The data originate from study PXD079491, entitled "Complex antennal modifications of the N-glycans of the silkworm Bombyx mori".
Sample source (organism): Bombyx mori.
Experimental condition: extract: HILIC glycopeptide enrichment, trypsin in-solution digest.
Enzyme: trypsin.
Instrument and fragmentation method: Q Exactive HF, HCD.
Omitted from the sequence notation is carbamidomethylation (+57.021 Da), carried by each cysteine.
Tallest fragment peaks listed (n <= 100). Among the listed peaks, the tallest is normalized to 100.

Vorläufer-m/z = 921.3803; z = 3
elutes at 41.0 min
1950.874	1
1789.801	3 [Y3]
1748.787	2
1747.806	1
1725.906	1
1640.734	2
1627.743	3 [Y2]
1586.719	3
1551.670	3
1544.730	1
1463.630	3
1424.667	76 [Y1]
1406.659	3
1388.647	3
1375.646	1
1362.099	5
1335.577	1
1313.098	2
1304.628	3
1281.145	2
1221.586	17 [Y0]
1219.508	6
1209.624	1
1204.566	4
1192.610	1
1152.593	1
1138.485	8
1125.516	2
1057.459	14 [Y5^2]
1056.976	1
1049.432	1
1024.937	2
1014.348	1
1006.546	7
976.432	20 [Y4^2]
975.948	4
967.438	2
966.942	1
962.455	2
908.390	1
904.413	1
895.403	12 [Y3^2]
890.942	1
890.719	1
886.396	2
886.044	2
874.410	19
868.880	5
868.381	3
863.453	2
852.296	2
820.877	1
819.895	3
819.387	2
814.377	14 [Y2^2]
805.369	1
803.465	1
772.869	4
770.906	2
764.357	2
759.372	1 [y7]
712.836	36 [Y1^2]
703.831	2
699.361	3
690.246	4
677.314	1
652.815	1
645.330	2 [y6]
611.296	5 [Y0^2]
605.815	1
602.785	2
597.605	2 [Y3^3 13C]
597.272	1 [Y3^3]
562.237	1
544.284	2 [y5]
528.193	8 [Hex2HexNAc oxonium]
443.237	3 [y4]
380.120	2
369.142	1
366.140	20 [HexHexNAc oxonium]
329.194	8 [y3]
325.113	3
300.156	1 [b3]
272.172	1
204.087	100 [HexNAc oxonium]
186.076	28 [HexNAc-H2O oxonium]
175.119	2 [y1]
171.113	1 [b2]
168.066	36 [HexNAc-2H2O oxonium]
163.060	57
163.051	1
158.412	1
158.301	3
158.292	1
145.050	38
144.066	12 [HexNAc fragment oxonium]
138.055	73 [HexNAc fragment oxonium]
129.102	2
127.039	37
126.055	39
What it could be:
1. LGEYN(HexNAc2Hex7)TTNPGR - 0.90
Modified residues: an N-glycan of composition HexNAc2Hex7 on N5 | Error: +4.3 ppm | Intensity explained: 60% | Cleavages seen: 8 of 10 | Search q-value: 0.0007 | Measured neutral mass: 2761.119 Da